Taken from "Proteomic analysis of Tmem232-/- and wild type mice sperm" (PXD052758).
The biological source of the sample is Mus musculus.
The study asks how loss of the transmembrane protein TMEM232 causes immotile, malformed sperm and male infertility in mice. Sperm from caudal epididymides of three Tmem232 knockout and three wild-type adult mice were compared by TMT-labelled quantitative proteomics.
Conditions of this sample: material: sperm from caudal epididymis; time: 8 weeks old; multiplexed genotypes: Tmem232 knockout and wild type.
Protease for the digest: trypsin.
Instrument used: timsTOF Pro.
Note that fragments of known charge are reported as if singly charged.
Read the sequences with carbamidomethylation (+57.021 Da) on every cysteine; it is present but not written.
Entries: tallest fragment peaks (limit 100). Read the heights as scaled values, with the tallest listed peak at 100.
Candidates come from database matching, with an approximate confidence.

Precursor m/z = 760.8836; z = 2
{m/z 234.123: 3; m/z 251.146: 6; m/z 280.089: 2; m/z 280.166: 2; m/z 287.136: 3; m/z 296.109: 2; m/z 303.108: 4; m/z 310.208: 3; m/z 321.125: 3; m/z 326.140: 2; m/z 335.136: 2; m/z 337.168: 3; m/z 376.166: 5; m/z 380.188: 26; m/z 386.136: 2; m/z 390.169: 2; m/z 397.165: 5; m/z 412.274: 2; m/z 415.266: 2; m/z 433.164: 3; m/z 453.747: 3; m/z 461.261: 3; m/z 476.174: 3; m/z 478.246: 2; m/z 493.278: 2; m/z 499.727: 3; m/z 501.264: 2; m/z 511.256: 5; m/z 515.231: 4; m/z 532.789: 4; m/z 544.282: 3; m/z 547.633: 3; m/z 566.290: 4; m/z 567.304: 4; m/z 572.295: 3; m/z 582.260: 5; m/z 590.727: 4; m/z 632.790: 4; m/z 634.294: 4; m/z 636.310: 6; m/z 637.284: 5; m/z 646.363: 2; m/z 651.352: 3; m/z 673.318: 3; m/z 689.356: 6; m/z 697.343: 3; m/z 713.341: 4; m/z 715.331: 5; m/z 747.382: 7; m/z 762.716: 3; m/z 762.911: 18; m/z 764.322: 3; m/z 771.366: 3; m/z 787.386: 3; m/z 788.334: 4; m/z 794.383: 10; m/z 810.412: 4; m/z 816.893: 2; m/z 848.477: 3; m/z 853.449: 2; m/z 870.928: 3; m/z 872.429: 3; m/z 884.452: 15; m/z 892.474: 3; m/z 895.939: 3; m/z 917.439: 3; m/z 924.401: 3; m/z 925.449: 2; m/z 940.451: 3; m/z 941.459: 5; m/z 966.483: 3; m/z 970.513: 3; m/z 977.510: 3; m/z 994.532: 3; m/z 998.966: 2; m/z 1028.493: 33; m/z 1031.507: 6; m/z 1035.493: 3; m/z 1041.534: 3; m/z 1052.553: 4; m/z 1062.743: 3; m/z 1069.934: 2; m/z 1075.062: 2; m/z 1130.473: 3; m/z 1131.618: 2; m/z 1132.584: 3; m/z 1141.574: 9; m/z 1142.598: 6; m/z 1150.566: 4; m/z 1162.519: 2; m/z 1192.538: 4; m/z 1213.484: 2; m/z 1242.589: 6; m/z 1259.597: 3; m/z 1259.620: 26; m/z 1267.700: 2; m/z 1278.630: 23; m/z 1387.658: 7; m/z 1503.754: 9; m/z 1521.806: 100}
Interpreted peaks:
y6 794.383
y7 941.459
y8 1028.493
y9 1141.574
y10 1278.630
b3 380.188
b4 493.278
b7-H2O 810.412
Rank 1: ELHLSFTQGFWR
Estimated confidence: 90%
Molecular formula: C72H101N19O18
Error: -3.0 ppm
Intensity explained: 20%
From protein: GPI-anchor transamidase component PIGT (Pigt, Q8BXQ2)
Species: Mus musculus